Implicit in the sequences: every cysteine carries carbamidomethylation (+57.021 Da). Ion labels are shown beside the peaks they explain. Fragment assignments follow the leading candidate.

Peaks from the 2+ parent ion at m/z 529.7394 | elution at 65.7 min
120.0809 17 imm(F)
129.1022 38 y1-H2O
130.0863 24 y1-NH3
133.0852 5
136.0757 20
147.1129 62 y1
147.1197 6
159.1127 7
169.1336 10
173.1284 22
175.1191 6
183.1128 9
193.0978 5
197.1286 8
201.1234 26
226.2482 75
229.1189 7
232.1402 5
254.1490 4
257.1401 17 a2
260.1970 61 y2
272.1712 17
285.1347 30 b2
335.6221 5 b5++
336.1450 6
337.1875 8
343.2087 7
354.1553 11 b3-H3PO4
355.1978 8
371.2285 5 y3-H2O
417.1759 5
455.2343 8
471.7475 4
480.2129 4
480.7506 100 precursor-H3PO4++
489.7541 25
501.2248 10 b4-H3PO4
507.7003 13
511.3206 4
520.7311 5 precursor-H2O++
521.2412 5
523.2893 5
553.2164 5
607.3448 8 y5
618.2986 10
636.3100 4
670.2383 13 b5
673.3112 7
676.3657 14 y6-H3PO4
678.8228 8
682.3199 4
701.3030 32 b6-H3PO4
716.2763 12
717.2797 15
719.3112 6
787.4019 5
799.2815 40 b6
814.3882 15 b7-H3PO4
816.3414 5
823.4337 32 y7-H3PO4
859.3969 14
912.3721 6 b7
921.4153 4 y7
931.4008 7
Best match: HFS[Phospho]FAEIK
Reliability: very high
Molecular formula: C47H68N11O15P
Monoisotopic mass: 1057.4634 Da
Precursor mass error: +0.8 ppm
Matched intensity: 56%

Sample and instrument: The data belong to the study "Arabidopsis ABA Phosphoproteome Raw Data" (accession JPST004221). Source organism: Arabidopsis thaliana. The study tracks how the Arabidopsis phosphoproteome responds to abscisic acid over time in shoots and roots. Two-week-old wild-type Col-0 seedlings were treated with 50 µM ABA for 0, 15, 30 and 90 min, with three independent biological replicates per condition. Sample details: strain: Col-0; genotype: wild type; material: root; treatment: abscisic acid (ABA); dose: 50 µM; time: 0 min; extract: phosphopeptide enrichment (HAMMOC). The peptides come from proteins digested with trypsin. Mass spectrometer: Q Exactive. Fragmentation method: HCD.